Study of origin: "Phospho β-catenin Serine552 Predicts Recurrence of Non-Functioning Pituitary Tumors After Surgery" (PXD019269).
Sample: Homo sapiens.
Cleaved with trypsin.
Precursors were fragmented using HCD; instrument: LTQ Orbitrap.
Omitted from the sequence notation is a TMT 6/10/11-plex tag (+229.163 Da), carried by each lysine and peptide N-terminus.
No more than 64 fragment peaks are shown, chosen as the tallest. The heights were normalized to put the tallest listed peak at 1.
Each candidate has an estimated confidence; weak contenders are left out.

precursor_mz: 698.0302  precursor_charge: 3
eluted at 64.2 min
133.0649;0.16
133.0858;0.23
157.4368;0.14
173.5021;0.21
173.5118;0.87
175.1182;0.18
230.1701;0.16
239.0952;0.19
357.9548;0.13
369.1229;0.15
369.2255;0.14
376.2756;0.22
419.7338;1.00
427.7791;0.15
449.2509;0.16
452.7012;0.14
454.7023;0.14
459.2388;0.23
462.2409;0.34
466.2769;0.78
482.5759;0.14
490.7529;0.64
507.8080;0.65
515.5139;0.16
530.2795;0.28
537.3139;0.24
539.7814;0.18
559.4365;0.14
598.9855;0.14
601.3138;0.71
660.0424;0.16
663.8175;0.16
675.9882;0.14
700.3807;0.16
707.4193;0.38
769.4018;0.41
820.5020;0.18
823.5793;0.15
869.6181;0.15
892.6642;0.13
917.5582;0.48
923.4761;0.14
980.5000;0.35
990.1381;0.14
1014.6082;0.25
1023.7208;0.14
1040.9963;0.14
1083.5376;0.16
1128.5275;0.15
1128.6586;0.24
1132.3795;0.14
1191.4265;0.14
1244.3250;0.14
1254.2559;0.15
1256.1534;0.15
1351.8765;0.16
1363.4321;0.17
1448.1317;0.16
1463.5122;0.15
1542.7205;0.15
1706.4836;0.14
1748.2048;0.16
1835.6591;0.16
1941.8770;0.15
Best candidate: GGDAAVS(ph)PGGPPLGLAPPPR
Estimated probability: 0.99
Bond coverage: 13 of 19
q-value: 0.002
Protein's organism: Homo sapiens
Measured neutral mass: 2091.069 Da
Annotated peaks:
y4 466.2769
b5 601.3138
y10++ 507.8080
y9 917.5582
b7-H3PO4 769.4018
y7 707.4193
b10-H3PO4 980.5000
b4 530.2795
y10 1014.6082
y5 537.3139
y12 1128.6586
b3 459.2388
y8 820.5020
y1 175.1182
b6 700.3807
y4-NH3 449.2509
tag ion 230.1701
y3 369.2255
b9-H3PO4 923.4761